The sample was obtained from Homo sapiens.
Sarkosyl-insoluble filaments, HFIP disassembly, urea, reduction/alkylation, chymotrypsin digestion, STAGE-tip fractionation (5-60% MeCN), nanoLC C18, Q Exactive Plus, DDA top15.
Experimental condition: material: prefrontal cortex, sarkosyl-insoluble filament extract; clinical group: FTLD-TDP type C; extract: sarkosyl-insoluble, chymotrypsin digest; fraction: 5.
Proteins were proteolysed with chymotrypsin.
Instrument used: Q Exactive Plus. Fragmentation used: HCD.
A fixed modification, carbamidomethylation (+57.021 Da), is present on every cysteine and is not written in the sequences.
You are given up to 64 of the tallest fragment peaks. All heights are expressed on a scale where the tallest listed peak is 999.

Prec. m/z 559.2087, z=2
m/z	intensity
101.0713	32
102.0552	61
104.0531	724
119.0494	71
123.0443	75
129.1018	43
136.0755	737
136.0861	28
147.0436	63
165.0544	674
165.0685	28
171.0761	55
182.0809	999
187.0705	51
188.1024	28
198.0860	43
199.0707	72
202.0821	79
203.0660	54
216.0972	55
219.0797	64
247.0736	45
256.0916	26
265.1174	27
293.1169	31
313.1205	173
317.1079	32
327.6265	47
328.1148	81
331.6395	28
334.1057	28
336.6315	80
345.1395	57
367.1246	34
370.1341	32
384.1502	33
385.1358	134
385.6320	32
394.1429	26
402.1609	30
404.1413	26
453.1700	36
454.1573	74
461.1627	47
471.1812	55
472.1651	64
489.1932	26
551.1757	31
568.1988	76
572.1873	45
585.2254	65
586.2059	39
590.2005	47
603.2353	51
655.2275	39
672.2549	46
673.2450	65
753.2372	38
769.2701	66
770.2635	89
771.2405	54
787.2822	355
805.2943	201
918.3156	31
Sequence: QSEGSNSDMY (99%)
Modified residues: none; Formula: C43H64N12O21S; Calculated mass: 1116.4030 Da; Mass error: -0.1 ppm; Share of listed intensity explained: 69%; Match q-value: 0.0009; Observed mass: 1116.403 Da
Peak assignments: 182.08 = y1 | 313.12 = y2 | 216.10 = b2 | 345.14 = b3 | 402.16 = b4 | 489.19 = b5 | 603.24 = b6 | 805.29 = b8 | 198.09 = b2-18 | 199.07 = b2-17 | 328.11 = b3-17 | 384.15 = b4-18 | 385.14 = b4-17 | 471.18 = b5-18 | 472.17 = b5-17 | 585.23 = b6-18 | 586.21 = b6-17 | 672.25 = b7-18 | 673.25 = b7-17 | 787.28 = b8-18 | 918.32 = b9-18 | 101.07 = a1 | 188.10 = a2 | 187.07 = int(EG) | 202.08 = int(SN) | 203.07 = int(SD) | 219.08 = int(DM-28) | 247.07 = int(DM) | 317.11 = int(NSD) | 334.11 = int(SDM) | 404.14 = int(SNSD) | 102.06 = imm. E | 104.05 = imm. M | 136.08 = imm. Y